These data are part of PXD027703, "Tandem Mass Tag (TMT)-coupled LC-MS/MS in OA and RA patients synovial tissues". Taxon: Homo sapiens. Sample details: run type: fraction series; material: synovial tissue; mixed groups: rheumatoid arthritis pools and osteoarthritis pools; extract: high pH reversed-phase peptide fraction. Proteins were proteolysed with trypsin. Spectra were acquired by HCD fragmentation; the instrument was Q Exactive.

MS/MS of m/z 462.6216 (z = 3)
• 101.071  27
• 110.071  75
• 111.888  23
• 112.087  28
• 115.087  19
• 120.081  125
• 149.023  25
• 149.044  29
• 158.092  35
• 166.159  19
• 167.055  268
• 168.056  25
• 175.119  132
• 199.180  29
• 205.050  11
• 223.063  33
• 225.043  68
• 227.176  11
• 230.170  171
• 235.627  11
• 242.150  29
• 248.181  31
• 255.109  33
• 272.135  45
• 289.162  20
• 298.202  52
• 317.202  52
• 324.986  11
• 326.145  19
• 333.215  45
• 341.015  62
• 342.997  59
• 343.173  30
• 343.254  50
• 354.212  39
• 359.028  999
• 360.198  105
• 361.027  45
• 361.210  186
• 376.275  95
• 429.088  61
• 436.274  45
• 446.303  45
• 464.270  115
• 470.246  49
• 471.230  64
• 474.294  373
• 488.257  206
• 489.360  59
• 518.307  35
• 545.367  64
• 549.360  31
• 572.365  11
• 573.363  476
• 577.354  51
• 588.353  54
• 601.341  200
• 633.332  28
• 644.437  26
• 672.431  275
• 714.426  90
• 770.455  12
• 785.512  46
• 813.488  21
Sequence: (+229.16)-MLVVLLQANR, near certain
Modifications: a TMT 6/10/11-plex tag on the N-terminus
Precursor mass error: +0.2 ppm
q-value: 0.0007
Order taken from the database: none
Peak assignments:
101.071: Imm-Q
112.087: Imm-R-NH3
158.092: y1-NH3
175.119: y1
199.180: int(LL-CO)
227.176: int(LL)
230.170: intact tag
242.150: int(LQ)
272.135: y2-NH3
289.162: y2
333.215: a1
343.173: y3-NH3
360.198: y3
361.210: b1
446.303: a2
470.246: y4-H2O
471.230: y4-NH3
474.294: b2
488.257: y4
545.367: a3
573.363: b3
601.341: y5
644.437: a4
672.431: b4
714.426: y6
785.512: b5
813.488: y7